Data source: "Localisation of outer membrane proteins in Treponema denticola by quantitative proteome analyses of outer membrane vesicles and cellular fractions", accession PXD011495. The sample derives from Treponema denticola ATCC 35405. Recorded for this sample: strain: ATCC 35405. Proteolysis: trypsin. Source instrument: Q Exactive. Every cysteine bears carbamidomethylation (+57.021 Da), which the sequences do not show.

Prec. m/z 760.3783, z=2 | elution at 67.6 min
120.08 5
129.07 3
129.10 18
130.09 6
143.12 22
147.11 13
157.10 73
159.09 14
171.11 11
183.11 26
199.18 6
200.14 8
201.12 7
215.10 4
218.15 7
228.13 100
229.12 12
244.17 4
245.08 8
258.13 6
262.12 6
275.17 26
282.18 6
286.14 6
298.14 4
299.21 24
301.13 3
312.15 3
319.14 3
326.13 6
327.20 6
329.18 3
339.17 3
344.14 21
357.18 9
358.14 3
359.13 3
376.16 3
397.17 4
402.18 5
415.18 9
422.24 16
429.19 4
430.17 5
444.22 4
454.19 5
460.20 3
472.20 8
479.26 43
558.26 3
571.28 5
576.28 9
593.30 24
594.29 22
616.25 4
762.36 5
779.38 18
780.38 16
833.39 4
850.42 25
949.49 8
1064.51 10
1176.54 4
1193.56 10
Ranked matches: {"VGAVEDVAWNGFGAK": 0.99}
Modified residues: none; Elemental formula: C69H102N18O21; Bonds covered: 13 of 14; Species: Treponema denticola; Residues the ladder does not order: V1-G2
Annotated peaks:
  120.08 imm F
  129.07 int GA
  129.10 a2
  130.09 y1-NH3
  143.12 int AV-CO
  147.11 y1
  157.10 b2
  159.09 imm W
  171.11 int AV
  200.14 a3
  201.12 y2-NH3
  215.10 int DV
  218.15 y2
  228.13 b3
  229.12 int VE
  245.08 int ED
  258.13 int AW
  262.12 int GFG
  275.17 y3
  286.14 int DVA
  299.21 a4
  301.13 int WN
  319.14 int NGF
  326.13 int VED-H2O
  327.20 b4
  344.14 int VED
  357.18 int GAVE
  376.16 int NGFG
  415.18 int AVED
  422.24 y4
  429.19 int AWNG
  479.26 y5
  571.28 b6
  576.28 y6-NH3
  593.30 y6
  762.36 y7-NH3
  779.38 y7
  833.39 y8-NH3
  850.42 y8
  949.49 y9
  1064.51 y10
  1176.54 y11-NH3
  1193.56 y11